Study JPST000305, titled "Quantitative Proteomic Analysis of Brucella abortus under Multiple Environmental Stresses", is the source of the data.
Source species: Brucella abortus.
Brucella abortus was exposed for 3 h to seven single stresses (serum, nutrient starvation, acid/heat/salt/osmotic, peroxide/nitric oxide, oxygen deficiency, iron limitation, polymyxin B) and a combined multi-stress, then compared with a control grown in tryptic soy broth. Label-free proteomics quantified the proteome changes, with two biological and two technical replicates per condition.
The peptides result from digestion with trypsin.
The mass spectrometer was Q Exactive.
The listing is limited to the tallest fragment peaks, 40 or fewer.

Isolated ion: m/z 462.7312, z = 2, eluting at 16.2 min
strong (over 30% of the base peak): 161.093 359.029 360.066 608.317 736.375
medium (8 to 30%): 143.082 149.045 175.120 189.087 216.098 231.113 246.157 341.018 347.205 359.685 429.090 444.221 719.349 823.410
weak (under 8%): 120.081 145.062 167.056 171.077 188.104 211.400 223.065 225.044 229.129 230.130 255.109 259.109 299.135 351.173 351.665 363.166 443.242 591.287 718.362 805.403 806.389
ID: TSQFNTAR - 99%
Precursor error: +1.9 ppm; Observed mass: 923.448 Da
Ion assignments: 120.081 Imm-F, 161.093 a2+, 171.077 b2-H2O+, 175.120 y1+, 188.104 internal SQ-CO, 189.087 b2+, 216.098 internal SQ, 229.129 y2-NH3+, 246.157 y2+, 299.135 b3-H2O+, 347.205 y3+, 359.685 y6-H2O++, 363.166 internal SQF, 443.242 y4-H2O+, 444.221 y4-NH3+, 591.287 y5-NH3+, 608.317 y5+, 718.362 y6-H2O+, 719.349 y6-NH3+, 736.375 y6+, 805.403 y7-H2O+, 823.410 y7+